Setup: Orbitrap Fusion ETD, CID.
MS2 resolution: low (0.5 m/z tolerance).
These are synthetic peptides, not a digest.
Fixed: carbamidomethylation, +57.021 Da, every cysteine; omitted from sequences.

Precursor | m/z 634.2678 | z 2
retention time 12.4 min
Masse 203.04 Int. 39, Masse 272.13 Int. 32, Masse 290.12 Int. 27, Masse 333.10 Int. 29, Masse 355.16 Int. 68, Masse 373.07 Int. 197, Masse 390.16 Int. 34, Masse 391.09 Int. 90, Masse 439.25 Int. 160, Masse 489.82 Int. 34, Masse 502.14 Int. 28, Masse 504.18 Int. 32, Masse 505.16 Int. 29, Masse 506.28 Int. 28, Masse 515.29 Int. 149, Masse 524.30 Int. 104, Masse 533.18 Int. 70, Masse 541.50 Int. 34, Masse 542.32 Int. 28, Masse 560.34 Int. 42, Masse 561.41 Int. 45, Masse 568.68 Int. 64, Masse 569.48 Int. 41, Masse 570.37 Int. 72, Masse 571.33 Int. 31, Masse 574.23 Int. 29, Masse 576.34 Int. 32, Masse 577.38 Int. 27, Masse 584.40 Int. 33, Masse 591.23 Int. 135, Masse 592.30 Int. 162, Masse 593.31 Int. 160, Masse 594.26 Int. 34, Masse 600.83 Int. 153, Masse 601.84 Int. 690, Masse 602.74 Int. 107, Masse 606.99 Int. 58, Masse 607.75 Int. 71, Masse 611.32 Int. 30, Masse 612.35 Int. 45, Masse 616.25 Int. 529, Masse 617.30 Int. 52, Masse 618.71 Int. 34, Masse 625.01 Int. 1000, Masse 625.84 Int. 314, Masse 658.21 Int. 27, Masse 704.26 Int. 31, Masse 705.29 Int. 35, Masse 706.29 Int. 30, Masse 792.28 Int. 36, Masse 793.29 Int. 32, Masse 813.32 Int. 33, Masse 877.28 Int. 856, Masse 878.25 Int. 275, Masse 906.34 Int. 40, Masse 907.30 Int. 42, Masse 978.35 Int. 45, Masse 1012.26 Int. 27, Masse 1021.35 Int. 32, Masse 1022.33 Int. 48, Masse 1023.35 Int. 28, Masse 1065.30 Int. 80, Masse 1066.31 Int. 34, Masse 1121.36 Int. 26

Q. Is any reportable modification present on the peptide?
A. Yes, this peptide has oxidation on M6.

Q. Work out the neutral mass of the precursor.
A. 1266.521 Da = 2 × (m/z − 1.00728).

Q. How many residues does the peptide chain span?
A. A total of 12 residues.

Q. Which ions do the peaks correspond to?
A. 203.04 b2, 272.13 b3-H2O, 290.12 b3, 333.10 y3, 373.07 b4-H2O, 391.09 b4, 439.25 y8^2, 524.30 y10-H2O^2, 576.34 y5, 616.25 y6-NH3, 625.01 precursor-H2O^2, 877.28 y8, 878.25 y8+i, 907.30 a9, 978.35 y9, 1065.30 y10, 1066.31 y10+i, 1121.36 b11

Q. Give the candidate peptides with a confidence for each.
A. MASTPM[Oxidation]GNEGEK - 0.98

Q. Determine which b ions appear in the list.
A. b2, b3, b4 and b11.

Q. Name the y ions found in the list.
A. y3, y5, y8, y9 and y10.

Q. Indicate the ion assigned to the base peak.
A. m/z 625.01 corresponds to precursor-H2O^2, i.e. the whole peptide after loss of water.

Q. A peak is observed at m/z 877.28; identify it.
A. The ion at m/z 877.28 is y8, corresponding to the last 8 residues (PMGNEGEK), charge 1+.